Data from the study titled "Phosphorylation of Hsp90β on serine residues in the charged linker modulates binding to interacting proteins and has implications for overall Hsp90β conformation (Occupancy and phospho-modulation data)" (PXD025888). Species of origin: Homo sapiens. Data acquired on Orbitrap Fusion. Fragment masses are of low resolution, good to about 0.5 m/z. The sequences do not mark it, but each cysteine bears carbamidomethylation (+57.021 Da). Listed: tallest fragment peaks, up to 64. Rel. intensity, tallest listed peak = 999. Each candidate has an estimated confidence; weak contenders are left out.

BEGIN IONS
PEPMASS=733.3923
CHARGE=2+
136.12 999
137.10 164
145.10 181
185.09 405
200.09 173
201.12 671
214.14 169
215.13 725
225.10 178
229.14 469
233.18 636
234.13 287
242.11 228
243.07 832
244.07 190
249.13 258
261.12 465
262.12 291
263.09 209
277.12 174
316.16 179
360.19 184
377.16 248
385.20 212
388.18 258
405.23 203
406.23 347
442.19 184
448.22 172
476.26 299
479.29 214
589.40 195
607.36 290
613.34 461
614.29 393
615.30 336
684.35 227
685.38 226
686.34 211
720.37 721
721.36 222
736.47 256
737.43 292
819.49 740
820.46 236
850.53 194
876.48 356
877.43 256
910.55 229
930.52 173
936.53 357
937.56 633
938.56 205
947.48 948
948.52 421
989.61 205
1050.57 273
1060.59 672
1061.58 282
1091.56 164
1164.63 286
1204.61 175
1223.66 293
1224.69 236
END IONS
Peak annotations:
185.09: y1 +R[+10.0083]
316.16: y2 +M
479.29: y3 +Y
607.36: y4 +Q
720.37: y5 +I
819.49: y6 +V
947.48: y7 +Q
1060.59: y8 +L
1223.66: y9 +Y
243.07: b2 +EL
406.23: b3 +Y
930.52: y7-NH3
225.10: b2-H2O
388.18: b3-H2O
215.13: a2
136.12: imm(Y)
721.36: y5 iso1
820.46: y6 iso1
948.52: y7 iso1
1061.58: y8 iso1
1224.69: y9 iso1
Best hit: ELYLQVIQYMR[+10.0083]
Certainty: 99%
Could also be: none in contention
Calculated monoisotopic mass: 1464.7674 Da
Error: +1.8 ppm
Share of listed intensity explained: 44%
Species: Homo sapiens
Neutral mass: 1464.770 Da
Order taken from the database: E1-L2